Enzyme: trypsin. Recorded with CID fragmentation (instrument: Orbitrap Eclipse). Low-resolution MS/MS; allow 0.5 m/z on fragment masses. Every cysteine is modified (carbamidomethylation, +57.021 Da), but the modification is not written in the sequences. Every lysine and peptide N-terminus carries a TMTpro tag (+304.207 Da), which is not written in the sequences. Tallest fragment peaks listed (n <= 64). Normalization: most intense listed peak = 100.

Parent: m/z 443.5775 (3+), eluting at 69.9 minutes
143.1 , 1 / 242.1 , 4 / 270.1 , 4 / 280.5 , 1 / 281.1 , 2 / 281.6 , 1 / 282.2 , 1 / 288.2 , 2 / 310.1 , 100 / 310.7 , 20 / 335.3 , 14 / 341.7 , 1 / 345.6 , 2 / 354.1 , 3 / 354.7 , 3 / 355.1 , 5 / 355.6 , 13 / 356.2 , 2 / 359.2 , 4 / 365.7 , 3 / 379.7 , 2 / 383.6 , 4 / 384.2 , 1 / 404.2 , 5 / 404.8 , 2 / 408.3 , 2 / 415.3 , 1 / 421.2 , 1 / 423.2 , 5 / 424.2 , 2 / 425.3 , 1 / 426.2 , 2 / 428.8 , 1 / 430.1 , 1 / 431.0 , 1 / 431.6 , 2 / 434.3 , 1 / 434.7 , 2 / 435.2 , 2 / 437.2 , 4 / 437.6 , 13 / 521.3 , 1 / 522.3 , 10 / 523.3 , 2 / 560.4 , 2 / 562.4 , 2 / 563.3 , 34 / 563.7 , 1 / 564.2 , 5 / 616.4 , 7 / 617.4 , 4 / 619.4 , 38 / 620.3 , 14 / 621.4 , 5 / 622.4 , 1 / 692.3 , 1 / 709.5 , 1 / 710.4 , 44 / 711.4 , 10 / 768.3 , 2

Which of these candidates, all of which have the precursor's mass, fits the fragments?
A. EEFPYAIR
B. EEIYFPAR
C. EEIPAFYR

Chosen: A (EEFPYAIR). b and y ions that find a matching peak: 9 for A, 3 for B and 3 for C.

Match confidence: 99%
Explained peaks:
310.1,y5²⁺
710.4,b3
619.4,y5
563.3,b2
620.3,y5 13C
437.6,parent-H2O³⁺
355.6,b3²⁺
711.4,b3 13C
522.3,y4
404.2,b4²⁺
359.2,y3
383.6,y6²⁺
523.3,y4 13C